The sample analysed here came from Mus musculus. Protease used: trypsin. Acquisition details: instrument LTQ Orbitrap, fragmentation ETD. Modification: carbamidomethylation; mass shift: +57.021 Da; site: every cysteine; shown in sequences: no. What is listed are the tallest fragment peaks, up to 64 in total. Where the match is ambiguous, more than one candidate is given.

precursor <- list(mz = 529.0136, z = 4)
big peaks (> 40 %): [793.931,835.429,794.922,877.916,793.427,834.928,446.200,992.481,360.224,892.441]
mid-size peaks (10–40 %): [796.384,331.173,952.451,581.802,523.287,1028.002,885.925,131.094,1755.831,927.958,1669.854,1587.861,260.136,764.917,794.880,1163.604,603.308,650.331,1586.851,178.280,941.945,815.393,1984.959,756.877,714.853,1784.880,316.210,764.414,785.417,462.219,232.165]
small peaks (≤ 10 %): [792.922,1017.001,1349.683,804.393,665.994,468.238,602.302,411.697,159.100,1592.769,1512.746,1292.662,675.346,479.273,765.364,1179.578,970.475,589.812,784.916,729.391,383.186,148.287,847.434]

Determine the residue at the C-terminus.
K = lysine.

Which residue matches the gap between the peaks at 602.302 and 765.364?
Spacing 163.062 -> tyrosine (Y), residue mass 163.063.

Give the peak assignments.
462.219	y4
131.094	z1
260.136	z2
331.173	z3
446.200	z4
602.302	z5
765.364	z6
383.186	z6^2
411.697	z7^2
468.238	z8^2
581.802	z10^2
650.331	z11^2
714.853	z12^2
796.384	z13^2
877.916	z14^2
941.945	z15^2
665.994	z16^3
232.165	c2
360.224	c3
523.287	c4
815.393	c6
952.451	c7
1179.578	c9
1292.662	c10
1349.683	c11
675.346	c11^2
1512.746	c12
756.877	c12^2
834.928	c13^2
892.441	c14^2
927.958	c15^2
992.481	c16^2
603.308	z5+H
1163.604	z10+H
1592.769	z13+H
1755.831	z14+H
835.429	c13^2 iso1

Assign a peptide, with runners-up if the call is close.
TLQYYEHQVIGYRDAEK (confidence 99%)

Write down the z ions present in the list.
z1, z2, z3, z4, z5, z6, z7, z8, z10, z11, z12, z13, z14, z15 and z16.

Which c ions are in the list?
c2, c3, c4, c6, c7, c9, c10, c11, c12, c13, c14, c15 and c16.